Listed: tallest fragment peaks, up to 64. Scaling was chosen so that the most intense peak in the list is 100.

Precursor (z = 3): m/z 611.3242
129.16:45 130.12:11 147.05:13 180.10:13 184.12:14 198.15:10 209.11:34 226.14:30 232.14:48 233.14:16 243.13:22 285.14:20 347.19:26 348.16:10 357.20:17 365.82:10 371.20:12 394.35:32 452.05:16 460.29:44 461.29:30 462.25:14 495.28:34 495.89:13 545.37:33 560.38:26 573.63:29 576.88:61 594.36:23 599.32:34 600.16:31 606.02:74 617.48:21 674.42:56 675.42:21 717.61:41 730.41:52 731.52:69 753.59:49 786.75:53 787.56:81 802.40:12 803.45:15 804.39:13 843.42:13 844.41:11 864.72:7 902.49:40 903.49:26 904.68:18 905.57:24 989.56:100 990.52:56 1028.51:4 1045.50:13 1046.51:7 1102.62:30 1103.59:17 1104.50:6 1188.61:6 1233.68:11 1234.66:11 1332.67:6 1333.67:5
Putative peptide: NKQEVMISDLEERLK
Reliability: 99%
PTMs: none | Formula: C77H134N22O27S | Monoisotopic mass: 1830.9509 Da | Precursor error: -0.1 ppm | Cleavages seen: 12 of 14 | Protein match: Myosin-10 (Myh10, Q61879) | Location: 1030-1044 | Taxon: Mus musculus
Peaks accounted for:
129.16 45 y1-H2O
130.12 11 n/a
147.05 13 y1
180.10 13 n/a
184.12 14 n/a
198.15 10 n/a
209.11 34 n/a
226.14 30 b2-NH3
232.14 48 n/a
233.14 16 n/a
243.13 22 b2
285.14 20 n/a
347.19 26 n/a
348.16 10 n/a
357.20 17 n/a
365.82 10 b6++
371.20 12 b3
394.35 32 y6++
452.05 16 y7++
460.29 44 n/a
461.29 30 n/a
462.25 14 n/a
495.28 34 y8++
495.89 13 n/a
545.37 33 y4
560.38 26 n/a
573.63 29 y14+++
576.88 61 n/a
594.36 23 n/a
599.32 34 b5
600.16 31 n/a
606.02 74 n/a
617.48 21 y10++
674.42 56 y5
675.42 21 y5 isotope
717.61 41 n/a
730.41 52 b6
731.52 69 y12++
753.59 49 n/a
786.75 53 n/a
787.56 81 y6
802.40 12 n/a
803.45 15 n/a
804.39 13 n/a
843.42 13 b7 or b14++
844.41 11 n/a
864.72 7 n/a
902.49 40 y7
903.49 26 y7 isotope
904.68 18 n/a
905.57 24 n/a
989.56 100 y8
990.52 56 y8 isotope
1028.51 4 b9-NH3
1045.50 13 b9
1046.51 7 b9 isotope
1102.62 30 y9
1103.59 17 y9 isotope
1104.50 6 n/a
1188.61 6 n/a
1233.68 11 y10
1234.66 11 n/a
1332.67 6 y11
1333.67 5 y11 isotope

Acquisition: Biological source: Mus musculus. Sample conditions: strain: TX1072 female embryonic stem cell line or derived clone; material: embryonic stem cell nuclear extract; extract: anti-FLAG immunoprecipitation, on-bead digest. Protease for the digest: trypsin. Acquired on Orbitrap Fusion with HCD. Expect fragment mass errors of up to 0.5 m/z.